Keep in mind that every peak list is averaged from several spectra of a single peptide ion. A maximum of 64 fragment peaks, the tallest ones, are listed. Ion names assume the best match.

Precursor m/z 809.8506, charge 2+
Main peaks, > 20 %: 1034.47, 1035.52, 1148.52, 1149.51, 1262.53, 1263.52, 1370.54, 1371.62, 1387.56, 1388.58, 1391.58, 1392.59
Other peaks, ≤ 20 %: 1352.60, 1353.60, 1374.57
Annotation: 1034.47: y9, 1148.52: y10, 1262.53: y11, 1391.58: y12, 1387.56: b12, 1374.57: y12-NH3, 1370.54: b12-NH3, 1035.52: y9 iso1, 1149.51: y10 iso1, 1263.52: y11 iso1, 1371.62: b12-NH3 iso1, 1388.58: b12 iso1, 1392.59: y12 iso1
ID: NLENNEDDETNVGR (90%)
Elemental formula: C62H99N21O30
Monoisotopic mass: 1617.6867 Da
Matched intensity: 95%
Residues whose order the peaks leave open: N1-L2, E6-V12, G13-R14

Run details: Taxonomy: Plasmodium falciparum. Fragment ions were generated by CID. Fragments were measured at unit resolution, so match them within 0.5 m/z.